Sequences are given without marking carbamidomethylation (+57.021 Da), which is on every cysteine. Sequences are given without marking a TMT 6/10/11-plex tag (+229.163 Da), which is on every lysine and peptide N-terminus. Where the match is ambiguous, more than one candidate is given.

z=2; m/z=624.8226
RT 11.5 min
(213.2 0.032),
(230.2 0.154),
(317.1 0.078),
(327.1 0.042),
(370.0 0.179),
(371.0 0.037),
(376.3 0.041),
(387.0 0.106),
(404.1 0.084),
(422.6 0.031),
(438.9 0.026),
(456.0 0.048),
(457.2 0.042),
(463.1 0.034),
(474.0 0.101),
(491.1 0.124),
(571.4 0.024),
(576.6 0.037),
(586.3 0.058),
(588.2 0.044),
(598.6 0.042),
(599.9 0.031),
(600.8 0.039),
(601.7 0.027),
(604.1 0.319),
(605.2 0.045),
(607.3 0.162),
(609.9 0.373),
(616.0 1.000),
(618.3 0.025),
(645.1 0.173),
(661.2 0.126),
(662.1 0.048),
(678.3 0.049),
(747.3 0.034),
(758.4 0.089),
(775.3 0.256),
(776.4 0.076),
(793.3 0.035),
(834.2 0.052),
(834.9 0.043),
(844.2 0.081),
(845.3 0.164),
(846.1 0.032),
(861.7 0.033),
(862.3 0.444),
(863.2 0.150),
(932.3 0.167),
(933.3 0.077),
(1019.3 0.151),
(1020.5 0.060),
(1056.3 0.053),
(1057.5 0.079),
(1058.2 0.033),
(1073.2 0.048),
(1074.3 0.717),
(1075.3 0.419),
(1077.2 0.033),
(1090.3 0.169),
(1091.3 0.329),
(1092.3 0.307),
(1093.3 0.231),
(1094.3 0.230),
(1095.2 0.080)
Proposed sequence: SSSLGNSPDR
Match confidence: 99%
Calculated mass: 1247.6309 Da
Precursor error: -0.2 ppm
Matched intensity: 63%
Bonds covered: 8 of 9
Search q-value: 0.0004
Protein: Alpha-tubulin N-acetyltransferase 1 (Atat1, Q8K341)
Location: 270-279
Taxon: Mus musculus
Observed mass: 1247.631 Da
Order not shown by the fragments: P8-D9
Fragment ions:
317.1	b1
370.0	y3-NH3
371.0	y3-NH3 M+1
387.0	y3
404.1	b2
456.0	y4-H2O
463.1	a3
474.0	y4
491.1	b3
586.3	b4-H2O
588.2	y5
604.1	b4
605.2	b4 M+1
616.0	p-H2O(2+)
645.1	y6
661.2	b5
662.1	b5 M+1
747.3	a6
758.4	y7
775.3	b6
776.4	b6 M+1
844.2	b7-H2O
845.3	y8
862.3	b7
863.2	b7 M+1
932.3	y9
933.3	y9 M+1
1056.3	b9-H2O
1074.3	b9
1075.3	b9 M+1

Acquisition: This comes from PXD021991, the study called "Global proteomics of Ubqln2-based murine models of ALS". The study's record names Homo sapiens and Mus musculus. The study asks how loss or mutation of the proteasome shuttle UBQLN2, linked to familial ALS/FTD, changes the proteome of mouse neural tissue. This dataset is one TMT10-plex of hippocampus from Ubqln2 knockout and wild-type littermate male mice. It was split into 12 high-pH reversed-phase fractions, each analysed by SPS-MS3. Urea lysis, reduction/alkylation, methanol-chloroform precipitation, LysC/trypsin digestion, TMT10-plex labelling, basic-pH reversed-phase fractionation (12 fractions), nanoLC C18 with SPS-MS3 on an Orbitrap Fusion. Experimental condition: material: hippocampus; tmt channels: Ubqln2 knockout and wild type littermates mixed; method: TMT10-plex SPS-MS3, Orbitrap Fusion; fraction: 9. Protein digestion was performed with trypsin. The experiment used CID for fragmentation. MS2 resolution: low (0.5 m/z tolerance).